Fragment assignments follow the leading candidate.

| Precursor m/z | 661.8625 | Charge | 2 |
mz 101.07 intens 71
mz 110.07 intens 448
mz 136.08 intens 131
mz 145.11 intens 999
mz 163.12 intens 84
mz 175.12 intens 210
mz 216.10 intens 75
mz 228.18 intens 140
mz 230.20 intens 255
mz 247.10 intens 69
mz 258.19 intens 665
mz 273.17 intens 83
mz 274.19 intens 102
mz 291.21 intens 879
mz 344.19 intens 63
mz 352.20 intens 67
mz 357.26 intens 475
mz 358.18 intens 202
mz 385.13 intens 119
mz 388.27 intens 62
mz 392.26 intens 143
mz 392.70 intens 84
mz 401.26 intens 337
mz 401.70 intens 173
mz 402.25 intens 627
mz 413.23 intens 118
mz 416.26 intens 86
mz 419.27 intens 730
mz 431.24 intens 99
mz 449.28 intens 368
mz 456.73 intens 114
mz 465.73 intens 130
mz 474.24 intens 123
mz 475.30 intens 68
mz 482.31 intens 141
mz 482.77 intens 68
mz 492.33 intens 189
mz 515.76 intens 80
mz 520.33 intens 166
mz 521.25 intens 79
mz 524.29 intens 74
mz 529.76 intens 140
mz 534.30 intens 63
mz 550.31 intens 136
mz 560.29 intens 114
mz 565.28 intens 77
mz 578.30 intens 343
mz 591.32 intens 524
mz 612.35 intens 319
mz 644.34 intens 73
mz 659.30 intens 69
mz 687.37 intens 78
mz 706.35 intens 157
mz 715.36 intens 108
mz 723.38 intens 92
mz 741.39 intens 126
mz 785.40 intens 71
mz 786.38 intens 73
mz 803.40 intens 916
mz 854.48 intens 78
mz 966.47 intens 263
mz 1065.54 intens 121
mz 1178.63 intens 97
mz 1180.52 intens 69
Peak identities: y1 +K(+144.10) at 291.21 | y2 +Q at 419.27 | y3 +D at 534.30 | y4 +G at 591.32 | y5 +D at 706.35 | y6 +P at 803.40 | y7 +Y at 966.47 | y8 +V at 1065.54 | b1 +(+144.10)-I at 258.19 | b2 +V at 357.26 | b3 +Y at 520.33 | y1-17 at 274.19 | y2-18 at 401.26 | y2-17 at 402.25 | y6-18 at 785.40 | y6-17 at 786.38 | a1 at 230.20 | a3 at 492.33 | int. PDGD at 385.13 | imm. Q at 101.07 | imm. Y at 136.08 | tag ion at 145.11
Putative IDs:
- (+144.10)-IVYPDGDQK(+144.10), probability 0.99
Precursor error: -1.3 ppm | Bonds covered: 8 of 8 | From protein: Fibrous sheath-interacting protein 2 (Fsip2, A2ARZ3) | Species: Mus musculus | Order taken from the database: none

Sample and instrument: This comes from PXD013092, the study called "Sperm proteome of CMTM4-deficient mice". organism=Mus musculus. Conditions of this sample: material: sperm; itraq mix: Cmtm4 knockout and wild type. The protease used was trypsin. Data were collected on Q Exactive.